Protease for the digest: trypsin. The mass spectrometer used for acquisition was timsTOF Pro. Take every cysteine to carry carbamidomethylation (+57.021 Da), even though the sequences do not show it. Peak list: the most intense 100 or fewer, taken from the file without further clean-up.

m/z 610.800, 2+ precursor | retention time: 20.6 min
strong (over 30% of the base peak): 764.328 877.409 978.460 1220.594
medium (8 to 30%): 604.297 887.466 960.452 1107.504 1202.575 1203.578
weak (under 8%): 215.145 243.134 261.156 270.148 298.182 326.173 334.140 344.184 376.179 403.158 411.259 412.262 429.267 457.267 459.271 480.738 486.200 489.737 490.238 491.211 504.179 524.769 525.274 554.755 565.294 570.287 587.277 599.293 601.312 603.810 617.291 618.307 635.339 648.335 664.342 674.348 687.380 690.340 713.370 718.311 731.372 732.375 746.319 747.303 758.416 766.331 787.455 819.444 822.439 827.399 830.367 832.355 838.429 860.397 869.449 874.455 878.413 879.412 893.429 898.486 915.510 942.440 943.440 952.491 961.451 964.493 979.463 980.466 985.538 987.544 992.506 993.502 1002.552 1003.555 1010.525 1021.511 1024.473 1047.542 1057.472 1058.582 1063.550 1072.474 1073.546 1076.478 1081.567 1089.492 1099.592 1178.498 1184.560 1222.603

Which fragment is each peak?
261.156 y2+, 376.179 y3+, 491.211 y4+, 604.297 y5+, 764.328 y6+, 877.409 y7+, 978.460 y8+, 489.737 y8++, 1107.504 y9+, 243.134 b2+, 344.184 b3+, 457.267 b4+, 617.291 b5+, 960.452 b8+, 587.277 y5-NH3+, 746.319 y6-H2O+, 747.303 y6-NH3+, 860.397 y7-NH3+, 1089.492 y9-H2O+, 326.173 b3-H2O+, 599.293 b5-H2O+, 827.399 b7-H2O+, 942.440 b8-H2O+, 1057.472 b9-NH3+, 1220.594 parent+, 504.179 internal-CLDD, 878.413 y7+ isotope, 879.412 y7+ 2nd isotope, 961.451 b8+ isotope, 979.463 y8+ isotope

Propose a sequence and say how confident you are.
LETLCLDDNK - 99%

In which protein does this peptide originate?
Leucine-rich repeat-containing protein 23 (AM587_10016486, W2MG48), residues 160 to 169; the same sequence is also encoded elsewhere (other genes: 1).

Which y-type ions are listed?
y2, y3, y4, y5, y6, y7, y8 and y9.

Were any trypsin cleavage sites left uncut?
Missed cleavages: none.